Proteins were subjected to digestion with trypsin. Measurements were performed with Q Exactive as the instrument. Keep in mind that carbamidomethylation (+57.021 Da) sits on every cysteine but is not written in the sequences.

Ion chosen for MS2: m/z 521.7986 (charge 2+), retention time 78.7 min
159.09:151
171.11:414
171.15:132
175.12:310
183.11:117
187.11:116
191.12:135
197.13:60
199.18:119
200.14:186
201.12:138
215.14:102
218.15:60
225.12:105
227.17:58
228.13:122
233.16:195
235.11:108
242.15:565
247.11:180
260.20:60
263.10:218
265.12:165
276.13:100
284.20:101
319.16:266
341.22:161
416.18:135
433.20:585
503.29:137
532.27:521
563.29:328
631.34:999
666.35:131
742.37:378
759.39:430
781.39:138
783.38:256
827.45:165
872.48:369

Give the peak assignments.
319.16 (y3), 433.20 (y4), 532.27 (y5), 631.34 (y6), 759.39 (y7), 872.48 (y8), 171.11 (b2), 284.20 (b3), 416.18 (y4-NH3), 742.37 (y7-NH3), 199.18 (int(IL-CO)), 200.14 (int(QV-CO)), 227.17 (int(IL)), 228.13 (int(QV)), 242.15 (int(LQ)), 341.22 (int(LQV))

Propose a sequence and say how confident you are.
GILQVVNGDK
Assignment confidence: 0.99
Competing matches: nothing close

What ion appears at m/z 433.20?
m/z 433.20, ion y4, the last 4 residues (NGDK), charge 1+.

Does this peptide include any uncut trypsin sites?
No.

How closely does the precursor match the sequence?
m/z calculated: 521.7982. Resulting error: +0.8 ppm.

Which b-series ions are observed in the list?
b2 and b3.